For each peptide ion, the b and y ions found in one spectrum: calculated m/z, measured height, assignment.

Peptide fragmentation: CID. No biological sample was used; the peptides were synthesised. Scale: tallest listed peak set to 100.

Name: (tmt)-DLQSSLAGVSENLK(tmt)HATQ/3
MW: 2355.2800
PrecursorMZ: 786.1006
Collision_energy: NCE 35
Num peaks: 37
248.124 6 y2
345.197 25 b1
407.243 3 y5++
456.220 11 y4
458.281 6 b2
463.785 4 y6++
520.806 5 y7++
585.327 9 y8++
586.340 10 b3
628.843 14 y9++
673.372 8 b4
678.378 9 y10++
706.888 11 y11++
742.407 23 y12++
760.404 26 b5
813.478 18 y5
842.465 5 y14++
873.488 12 b6
885.981 9 y15++
926.562 9 y6
944.525 20 b7
950.010 4 y16++
951.041 100 b14++
1001.547 25 b8
1006.552 56 y17++
1019.570 16 b15++
1040.605 10 y7
1055.089 10 b16++
1100.615 58 b9
1105.613 15 b17++
1169.648 4 y8
1187.647 4 b10
1256.680 8 y9
1316.690 5 b11
1412.770 3 y11
1430.732 1 b12
1543.817 1 b13

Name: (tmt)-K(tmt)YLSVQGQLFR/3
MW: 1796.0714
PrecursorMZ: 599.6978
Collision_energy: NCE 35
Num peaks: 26
175.119 9 y1
294.218 30 b1++
322.187 6 y2
375.749 62 b2++
432.291 85 b3++
435.271 6 y3
475.807 85 b4++
525.342 32 b5++
563.330 4 y4
587.428 9 b1
589.371 68 b6++
617.882 26 b7++
620.352 36 y5
681.911 100 b8++
738.453 94 b9++
748.410 38 y6
750.491 6 b2
811.987 34 b10++
847.478 23 y7
863.576 4 b3
934.510 60 y8
950.608 4 b4
1047.595 15 y9
1049.676 6 b5
1177.734 2 b6
1210.658 13 y10

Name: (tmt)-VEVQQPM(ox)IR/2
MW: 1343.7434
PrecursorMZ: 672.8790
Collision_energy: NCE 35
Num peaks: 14
288.203 5 y2
329.239 28 b1
458.281 57 b2
532.291 15 y4
557.350 27 b3
660.350 5 y5
685.408 29 b4
788.408 16 y6
813.467 100 b5
887.477 27 y7
910.520 2 b6
1016.519 34 y8
1057.555 6 b7
1170.639 10 b8

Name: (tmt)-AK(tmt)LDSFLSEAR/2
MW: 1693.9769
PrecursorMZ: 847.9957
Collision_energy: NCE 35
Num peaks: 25
246.156 5 y2
301.207 1 b1
462.231 2 y4
487.308 2 b5++
560.842 6 b6++
575.315 3 y5
617.384 9 b7++
658.465 10 b2
660.900 5 b8++
697.896 9 y10++
722.383 3 y6
725.421 18 b9++
760.940 15 b10++
771.549 10 b3
809.415 100 y7
886.576 84 b4
924.442 7 y8
973.608 3 b5
1037.526 8 y9
1120.677 5 b6
1233.761 7 b7
1320.793 4 b8
1394.784 4 y10
1449.835 19 b9
1520.872 10 b10

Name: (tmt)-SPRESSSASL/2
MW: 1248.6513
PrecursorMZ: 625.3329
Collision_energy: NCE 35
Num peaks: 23
219.134 9 y2
290.171 2 y3
317.202 17 b1
377.203 1 y4
393.719 8 b5++
414.255 3 b2
437.235 7 b6++
464.235 6 y5
467.235 8 y9++
480.751 17 b7++
516.270 29 b8++
551.267 30 y6
559.786 100 b9++
570.356 43 b3
680.310 1 y7
699.399 4 b4
786.431 2 b5
836.411 1 y8
873.463 2 b6
933.464 33 y9
960.495 4 b7
1031.532 12 b8
1118.564 2 b9

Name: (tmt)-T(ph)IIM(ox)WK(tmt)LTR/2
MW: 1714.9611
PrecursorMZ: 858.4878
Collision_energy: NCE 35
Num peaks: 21
276.167 4 y2
389.251 19 y3
411.184 49 b1
524.268 14 b2
540.315 9 y6++
596.857 15 y7++
637.352 39 b3
653.399 60 y8++
664.366 4 b6++
720.908 11 b7++
746.509 44 y4
771.432 24 b8++
784.388 35 b4
932.588 59 y5
970.467 14 b5
1079.623 57 y6
1192.707 57 y7
1305.791 100 y8
1327.725 9 b6
1440.809 6 b7
1541.857 4 b8

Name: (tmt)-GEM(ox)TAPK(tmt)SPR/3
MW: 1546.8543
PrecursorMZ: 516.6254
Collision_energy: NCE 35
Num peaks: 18
175.119 7 y1
272.172 7 y2
287.192 3 b1
358.734 2 y4++
359.204 7 y3
407.261 21 y5++
416.234 26 b2
442.779 42 y6++
493.303 11 y7++
563.270 21 b3
566.821 23 y8++
595.336 9 b7++
631.342 3 y9++
638.852 17 b8++
664.317 100 b4
687.379 12 b9++
735.354 7 b5
813.514 7 y5

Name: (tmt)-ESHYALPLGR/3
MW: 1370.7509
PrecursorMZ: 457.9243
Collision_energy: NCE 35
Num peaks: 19
221.642 4 y4++
278.184 17 y5++
292.156 17 b3++
345.224 2 y3
359.213 10 b1
373.687 46 b4++
395.235 7 y7++
409.206 100 b5++
442.277 56 y4
446.245 3 b2
465.748 7 b6++
507.280 5 y9++
514.274 2 b7++
555.361 21 y5
583.304 26 b3
626.398 25 y6
789.462 7 y7
817.404 1 b5
930.488 2 b6

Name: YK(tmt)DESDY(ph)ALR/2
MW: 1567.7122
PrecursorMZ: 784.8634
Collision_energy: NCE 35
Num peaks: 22
288.203 4 y2
359.240 22 y3
402.668 2 y6++
467.189 2 y7++
484.232 3 b6++
521.328 41 b2
524.703 4 y8++
602.270 96 y4
605.747 6 b7++
636.355 100 b3
641.266 7 b8++
703.332 36 y9++
717.297 8 y5
765.398 35 b4
804.329 35 y6
852.430 5 b5
933.371 30 y7
967.457 92 b6
1048.398 33 y8
1210.487 6 b7
1281.524 5 b8
1394.608 24 b9

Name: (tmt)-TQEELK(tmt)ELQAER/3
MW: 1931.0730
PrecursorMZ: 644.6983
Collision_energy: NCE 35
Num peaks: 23
304.162 2 y2
331.218 5 b1
375.199 4 y3
459.276 4 b2
503.257 5 y4
551.825 5 y7++
588.319 17 b3
594.355 26 b6++
608.367 47 y8++
616.341 34 y5
658.877 51 b7++
672.888 27 y9++
715.419 39 b8++
717.362 26 b4
737.409 6 y10++
745.384 9 y6
779.448 53 b9++
801.438 16 y11++
814.967 43 b10++
830.446 8 b5
879.488 100 b11++
1187.704 1 b6
1601.870 4 y11

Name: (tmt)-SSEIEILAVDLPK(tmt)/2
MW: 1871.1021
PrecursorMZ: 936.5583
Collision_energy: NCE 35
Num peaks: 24
317.202 2 b1
376.276 32 y1
404.234 2 b2
473.328 74 y2
533.277 20 b3
586.413 86 y3
646.361 13 b4
701.440 36 y4
775.404 44 b5
800.508 24 y5
871.545 39 y6
888.488 53 b6
984.629 27 y7
1001.572 52 b7
1072.609 48 b8
1097.713 13 y8
1171.677 36 b9
1226.756 11 y9
1286.704 100 b10
1339.840 8 y10
1399.788 30 b11
1468.882 1 y11
1496.841 2 b12
1555.914 3 y12

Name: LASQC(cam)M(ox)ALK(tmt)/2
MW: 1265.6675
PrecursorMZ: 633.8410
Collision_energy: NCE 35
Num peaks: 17
185.128 1 b2
272.160 3 b3
354.220 2 y4++
376.276 100 y1
400.219 4 b4
434.235 28 y5++
489.360 57 y2
498.264 15 y6++
541.780 91 y7++
560.250 42 b5
577.299 10 y8++
707.285 38 b6
778.322 9 b7
867.463 36 y5
891.406 22 b8
995.522 2 y6
1082.554 4 y7